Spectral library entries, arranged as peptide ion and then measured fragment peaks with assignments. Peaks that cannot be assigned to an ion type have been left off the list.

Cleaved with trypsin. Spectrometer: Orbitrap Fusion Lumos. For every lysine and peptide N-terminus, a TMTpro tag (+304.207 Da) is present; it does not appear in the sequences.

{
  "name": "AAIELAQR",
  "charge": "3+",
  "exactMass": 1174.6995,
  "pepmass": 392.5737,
  "productMz": [175.119, 200.103, 286.151, 303.177, 305.214, 348.255, 357.187, 374.214, 376.251, 419.294, 447.288, 487.298, 532.377, 560.373, 598.330, 616.340, 689.413],
  "rel": [130, 40, 76, 104, 227, 79, 52, 439, 581, 109, 999, 416, 67, 305, 131, 322, 191],
  "ion": ["y1", "int(AQ)", "y2-NH3", "y2", "cleaved tag", "a1", "y3-NH3", "y3", "b1", "a2", "b2", "y4", "a3", "b3", "y5-H2O", "y5", "b4"]
}
Match confidence: confident

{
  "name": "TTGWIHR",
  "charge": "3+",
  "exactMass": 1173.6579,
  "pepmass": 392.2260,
  "productMz": [159.091, 175.119, 213.134, 251.150, 294.167, 295.151, 297.661, 305.214, 312.178, 378.267, 406.262, 408.236, 425.261, 479.317, 489.297, 507.310, 536.337, 546.323, 564.331, 594.316, 611.340, 668.363, 722.415, 750.410, 769.409],
  "rel": [774, 505, 75, 80, 80, 181, 102, 353, 871, 84, 415, 99, 999, 41, 132, 230, 42, 143, 851, 37, 236, 292, 212, 171, 104],
  "ion": ["imm W", "y1", "y3^2", "int(IH)", "y2-H2O", "y2-NH3", "y4-NH3^2", "cleaved tag", "y2", "a1", "b1", "y3-NH3", "y3", "a2", "b2-H2O", "b2", "a3", "b3-H2O", "b3", "y4-NH3", "y4", "y5", "a4", "b4", "y6"]
}
Match confidence: confident

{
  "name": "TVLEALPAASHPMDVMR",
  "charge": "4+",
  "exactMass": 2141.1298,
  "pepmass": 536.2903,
  "productMz": [240.135, 305.215, 374.679, 404.526, 405.227, 406.263, 443.204, 464.226, 505.330, 522.240, 557.760, 606.286, 618.414, 651.295, 747.457, 748.347, 818.495, 885.409, 972.436, 1043.479, 1211.564],
  "rel": [74, 85, 113, 108, 260, 206, 96, 108, 645, 105, 144, 441, 462, 96, 528, 999, 452, 202, 135, 69, 73],
  "ion": ["int(PAA)", "cleaved tag", "y6^2", "y11^3", "y3", "b1", "y7^2", "int(PAASH)", "b2", "y9^2", "y10^2", "y11^2", "b3", "y5", "b4", "y6", "b5", "y7", "y8", "y9", "y11"]
}
Match confidence: confident

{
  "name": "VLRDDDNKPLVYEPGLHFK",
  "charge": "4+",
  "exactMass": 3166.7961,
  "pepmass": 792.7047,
  "productMz": [110.071, 285.134, 305.213, 368.227, 405.223, 424.768, 451.319, 452.265, 453.281, 501.805, 509.777, 592.352, 592.683, 598.387, 625.370, 679.725, 722.738, 735.446, 774.096, 802.458, 811.791, 857.478, 888.018, 903.525, 937.550, 1002.605, 1018.545, 1019.083, 1083.604, 1160.641, 1217.185],
  "rel": [250, 64, 115, 666, 99, 70, 693, 83, 71, 848, 216, 74, 106, 999, 108, 140, 348, 413, 364, 113, 171, 133, 189, 84, 312, 332, 228, 205, 594, 192, 133],
  "ion": ["imm H", "int(HF)", "cleaved tag", "y3^2", "int(PGLH)", "y4^2", "y1", "b5^2", "y5^2", "y6^2", "b6^2", "b10^3", "b10^3 isotope", "y2", "b11^3", "b12^3", "b13^3", "y3", "b15^3", "y11^2", "b16^3", "b17^3", "b10^2", "b5", "b11^2", "y6", "b6", "b12^2", "b13^2", "b15^2", "b16^2"]
}
Match confidence: confident

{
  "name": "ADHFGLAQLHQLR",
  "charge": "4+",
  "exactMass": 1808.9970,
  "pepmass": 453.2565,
  "productMz": [110.071, 120.080, 175.119, 205.097, 266.124, 277.163, 288.203, 305.214, 314.671, 318.180, 379.206, 389.221, 416.261, 416.716, 473.258, 491.278, 508.778, 553.318, 572.807, 600.343, 628.336, 666.403, 794.459, 848.476, 865.501, 1035.602],
  "rel": [699, 287, 198, 60, 58, 246, 112, 118, 306, 65, 90, 109, 420, 497, 233, 999, 181, 658, 116, 81, 168, 311, 210, 85, 172, 49],
  "ion": ["imm H", "imm F", "y1", "int(FG)", "int(HQ)", "y4^2", "y2", "cleaved tag", "b3^2", "int(FGL)", "int(QLH)", "y6-NH3^2", "y3", "b5^2", "b6^2", "b2", "b7^2", "y4", "b8^2", "a3", "b3", "y5", "y6", "y7-NH3", "y7", "y9"]
}
Match confidence: confident

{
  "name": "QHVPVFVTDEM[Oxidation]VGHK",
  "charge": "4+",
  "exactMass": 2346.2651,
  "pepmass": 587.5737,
  "productMz": [110.071, 285.669, 305.215, 335.203, 344.198, 405.278, 433.272, 451.319, 542.336, 570.331, 618.813, 641.405, 645.400, 669.400, 709.881, 741.880, 744.467, 827.510, 839.941, 891.500],
  "rel": [350, 545, 227, 300, 225, 133, 972, 999, 243, 810, 148, 148, 364, 307, 185, 190, 151, 107, 85, 78],
  "ion": ["imm H", "b2^2", "cleaved tag", "b3^2", "int(PVF)", "a1", "b1", "y1", "a2", "b2", "y8^2", "a3", "y3", "b3", "y10-CH4SO^2", "y10^2", "y4", "y5-CH4SO", "y12^2", "y5"]
}
Match confidence: confident